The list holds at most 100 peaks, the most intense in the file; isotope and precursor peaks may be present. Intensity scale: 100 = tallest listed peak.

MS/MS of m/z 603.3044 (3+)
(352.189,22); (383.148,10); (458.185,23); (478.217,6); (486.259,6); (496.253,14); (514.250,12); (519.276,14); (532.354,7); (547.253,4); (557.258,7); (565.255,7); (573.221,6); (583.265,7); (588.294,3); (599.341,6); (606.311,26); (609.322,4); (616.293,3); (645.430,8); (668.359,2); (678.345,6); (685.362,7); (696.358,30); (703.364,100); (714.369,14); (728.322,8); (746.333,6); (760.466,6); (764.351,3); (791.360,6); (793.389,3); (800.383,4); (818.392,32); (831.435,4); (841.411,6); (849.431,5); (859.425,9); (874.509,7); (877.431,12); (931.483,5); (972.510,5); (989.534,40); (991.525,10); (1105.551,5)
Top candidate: LPDSTLSYLDPSTGDVK
Match probability: 90%
Modified residues: none
Formula: C79H126N18O30
Theoretical neutral mass: 1806.8887 Da
Precursor mass error: +1.5 ppm
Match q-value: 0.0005
Order not fixed by the main ion series: L1-T5, L6-S7, T13-K17
Fragment annotation: y7++ = 352.189; a5 = 486.259; b5 = 514.250; y5 = 519.276; internal PSTGDV = 557.258; y6-H2O = 588.294; y6 = 606.311; b6-H2O = 609.322; y7-H2O = 685.362; b7-H2O = 696.358; y7 = 703.364; b7 = 714.369; y8-H2O = 800.383; y8 = 818.392; b8-H2O = 859.425; b8 = 877.431; y9 = 931.483; b9-H2O = 972.510; b10 = 1105.551

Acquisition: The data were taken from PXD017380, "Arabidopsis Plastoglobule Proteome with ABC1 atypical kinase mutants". The biological source of the sample is Arabidopsis thaliana. Sample details: strain: Col-0; time: 2.5 weeks growth; medium: soil, 16 hour photoperiod. Digestion protease: trypsin. The instrument was Q Exactive.